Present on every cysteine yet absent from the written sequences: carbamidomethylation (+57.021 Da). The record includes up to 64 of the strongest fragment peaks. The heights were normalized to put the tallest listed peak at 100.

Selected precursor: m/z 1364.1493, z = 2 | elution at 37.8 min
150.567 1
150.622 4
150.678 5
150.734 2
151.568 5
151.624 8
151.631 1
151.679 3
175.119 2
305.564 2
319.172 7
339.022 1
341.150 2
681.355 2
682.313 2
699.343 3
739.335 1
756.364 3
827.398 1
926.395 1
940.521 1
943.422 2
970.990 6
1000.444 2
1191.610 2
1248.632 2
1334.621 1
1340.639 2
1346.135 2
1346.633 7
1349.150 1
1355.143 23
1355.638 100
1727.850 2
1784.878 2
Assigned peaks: y(1) +R at 175.119; y(3) +SG at 319.172; y(7) at 699.343; y(8) +G at 756.364; y(9) +A at 827.398; y(13) at 1191.610; y(14) +G at 1248.632; y(19) at 1727.850; y(20) +G at 1784.878; y(21)^2+ +R at 970.990; b(10) at 943.422; b(11) +G at 1000.444; y(7)-17 at 682.313; y(8)-17 at 739.335; b(10)-17 at 926.395; parent-18^2+ at 1355.143; parent-17^2+ at 1355.638
ID: QGPSGSSGERGPPGPMGPPGLAGPPGESGR
ID confidence: 90%
Modifications: none; Monoisotopic mass: 2726.2831 Da; Error: +0.4 ppm; Explained intensity: 76%; Backbone bonds with an ion: 10 of 29; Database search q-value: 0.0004; From protein: Collagen alpha-1(I) chain (Col1a1, P11087); Location: 974-1003; Organism: Mus musculus; Precursor neutral mass: 2726.284 Da

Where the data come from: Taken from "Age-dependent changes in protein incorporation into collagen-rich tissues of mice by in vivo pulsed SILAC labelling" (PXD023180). The sample was sourced from Mus musculus. Experimental condition: treatment: pulsed SILAC heavy lysine diet. Proteins were digested with trypsin. The method of fragmentation was HCD.